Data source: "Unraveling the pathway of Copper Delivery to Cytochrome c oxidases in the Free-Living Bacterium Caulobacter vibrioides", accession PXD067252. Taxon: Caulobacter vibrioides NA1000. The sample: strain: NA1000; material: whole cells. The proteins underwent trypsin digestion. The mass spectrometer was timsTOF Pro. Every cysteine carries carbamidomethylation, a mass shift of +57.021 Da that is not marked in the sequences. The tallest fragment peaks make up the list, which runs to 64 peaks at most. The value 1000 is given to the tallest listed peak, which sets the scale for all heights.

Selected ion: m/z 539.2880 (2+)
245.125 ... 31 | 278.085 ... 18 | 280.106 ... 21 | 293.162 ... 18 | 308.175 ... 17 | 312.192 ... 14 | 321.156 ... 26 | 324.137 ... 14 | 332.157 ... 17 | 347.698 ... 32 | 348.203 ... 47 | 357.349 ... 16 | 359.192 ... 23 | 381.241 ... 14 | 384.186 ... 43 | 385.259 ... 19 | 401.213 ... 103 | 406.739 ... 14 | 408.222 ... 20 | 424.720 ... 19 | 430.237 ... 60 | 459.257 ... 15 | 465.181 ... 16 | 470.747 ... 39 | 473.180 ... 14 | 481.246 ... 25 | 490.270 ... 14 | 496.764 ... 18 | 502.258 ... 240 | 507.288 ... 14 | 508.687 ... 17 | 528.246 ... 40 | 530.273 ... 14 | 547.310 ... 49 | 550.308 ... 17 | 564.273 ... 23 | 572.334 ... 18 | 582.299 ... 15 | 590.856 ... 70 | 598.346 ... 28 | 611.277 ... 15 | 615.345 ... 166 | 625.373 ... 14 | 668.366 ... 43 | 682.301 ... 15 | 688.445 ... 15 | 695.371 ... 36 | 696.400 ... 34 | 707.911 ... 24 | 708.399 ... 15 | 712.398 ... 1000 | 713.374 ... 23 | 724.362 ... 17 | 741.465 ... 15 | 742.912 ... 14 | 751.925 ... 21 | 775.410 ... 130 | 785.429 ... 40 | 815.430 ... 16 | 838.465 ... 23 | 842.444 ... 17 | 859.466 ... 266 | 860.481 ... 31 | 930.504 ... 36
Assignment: FAFPLTPER, probability 99%
Modified residues: none; Calculated mass: 1076.5655 Da; Mass error: -3.7 ppm; Cleavages seen: 6 of 8; Protein match: von Willebrand factor type A domain protein (CCNA_00602, A0A0H3C444); Neutral mass: 1076.561 Da
Identified fragments: 308.175 [y5^2]; 312.192 [int(PLT)]; 347.698 [y6-H2O^2]; 384.186 [y3-NH3]; 401.213 [y3]; 430.237 [y7^2]; 459.257 [int(FPLT)]; 502.258 [y4]; 615.345 [y5]; 695.371 [y6-NH3]; 712.398 [y6]; 842.444 [y7-NH3]; 859.466 [y7]; 930.504 [y8]